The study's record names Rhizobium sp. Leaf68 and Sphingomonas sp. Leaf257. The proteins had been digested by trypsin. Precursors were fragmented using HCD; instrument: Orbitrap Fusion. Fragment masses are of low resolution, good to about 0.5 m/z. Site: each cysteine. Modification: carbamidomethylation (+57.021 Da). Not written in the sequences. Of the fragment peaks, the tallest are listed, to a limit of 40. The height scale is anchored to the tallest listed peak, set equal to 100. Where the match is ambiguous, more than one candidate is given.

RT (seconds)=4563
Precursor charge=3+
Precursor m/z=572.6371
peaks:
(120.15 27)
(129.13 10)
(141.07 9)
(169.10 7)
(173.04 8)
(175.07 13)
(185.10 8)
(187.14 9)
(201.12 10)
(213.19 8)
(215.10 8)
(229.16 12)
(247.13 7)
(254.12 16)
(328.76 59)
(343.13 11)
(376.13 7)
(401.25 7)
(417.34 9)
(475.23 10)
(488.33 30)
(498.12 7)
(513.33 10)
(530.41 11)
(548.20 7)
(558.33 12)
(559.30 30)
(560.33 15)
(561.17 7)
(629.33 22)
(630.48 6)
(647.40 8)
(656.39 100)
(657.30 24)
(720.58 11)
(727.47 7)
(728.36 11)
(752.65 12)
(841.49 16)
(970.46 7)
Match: ATVEFVVENAPAAIER
Est. probability: 0.99
Precursor error: +0.3 ppm
Explained intensity: 68%
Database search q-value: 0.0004
Neutral mass: 1714.889 Da
Order taken from the database: A1-T2, V3-E4, I14-E15
Identified fragments: imm(F) (120.15), b2 (173.04), y1 (175.07), b4++ (201.12), b3-H2O (254.12), y6++ (328.76), b4 (401.25), y3 (417.34), y4 (488.33), b5 (548.20), y5 (559.30), b6-H2O (629.33), b6-H2O M+1 (630.48), b6 (647.40), y6 (656.39), y6 M+1 (657.30), y7 (727.47), b7-H2O (728.36), y8 (841.49), y9 (970.46)